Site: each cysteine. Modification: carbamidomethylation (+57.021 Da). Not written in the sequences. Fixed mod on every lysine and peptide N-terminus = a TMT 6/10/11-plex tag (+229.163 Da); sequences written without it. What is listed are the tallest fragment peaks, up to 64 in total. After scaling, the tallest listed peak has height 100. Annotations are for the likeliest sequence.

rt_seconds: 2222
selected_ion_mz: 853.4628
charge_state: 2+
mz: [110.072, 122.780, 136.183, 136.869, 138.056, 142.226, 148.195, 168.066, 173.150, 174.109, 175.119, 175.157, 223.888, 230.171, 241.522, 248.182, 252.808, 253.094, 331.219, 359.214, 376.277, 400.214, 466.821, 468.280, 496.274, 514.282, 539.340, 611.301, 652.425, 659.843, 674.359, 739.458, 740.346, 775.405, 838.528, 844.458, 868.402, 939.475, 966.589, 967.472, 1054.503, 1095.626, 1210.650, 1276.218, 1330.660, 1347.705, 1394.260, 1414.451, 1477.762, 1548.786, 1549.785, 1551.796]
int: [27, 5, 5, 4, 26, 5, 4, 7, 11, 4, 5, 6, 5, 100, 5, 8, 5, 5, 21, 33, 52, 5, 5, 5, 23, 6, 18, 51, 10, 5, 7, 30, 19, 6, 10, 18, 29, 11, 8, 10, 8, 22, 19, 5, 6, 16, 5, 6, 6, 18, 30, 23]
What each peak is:
y(1) +K 376.277
y(2) +Y 539.340
y(3) +L 652.425
y(4) +S 739.458
y(5) +V 838.528
y(6) +Q 966.589
y(7) +E 1095.626
y(8) +D 1210.650
y(9) +H 1347.705
y(9)^2 674.359
b(1) +Q[+0.9840] 359.214
b(2) +H 496.274
b(3) +D 611.301
b(4) +E 740.346
b(5) +Q 868.402
b(6) +V 967.472
b(7) +S 1054.503
b(9) +LY 1330.660
a(1) 331.219
a(2) 468.280
a(6) 939.475
precursor-18^2 844.458
internal-HD 253.094
imm H 110.072
intact tag 230.171
Call: Q[+0.9840]HDEQVSLYK, confident, 99%
Mods: deamidation on Q1 | Calculated monoisotopic mass: 1704.9088 Da | Share of listed intensity explained: 71% | Cleavages seen: 9 of 9 | Protein: Lamin B2 (LMNB2, A0A669DUM8) | Species: Oreochromis niloticus | Measured neutral mass: 1704.911 Da | Stretches of unproven order: none

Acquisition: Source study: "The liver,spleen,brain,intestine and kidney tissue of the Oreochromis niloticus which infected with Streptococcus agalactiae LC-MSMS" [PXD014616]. This one is from Oreochromis niloticus niloticus. The sample: fraction: 5. Proteolytic enzyme: trypsin. Setup: Q Exactive, HCD.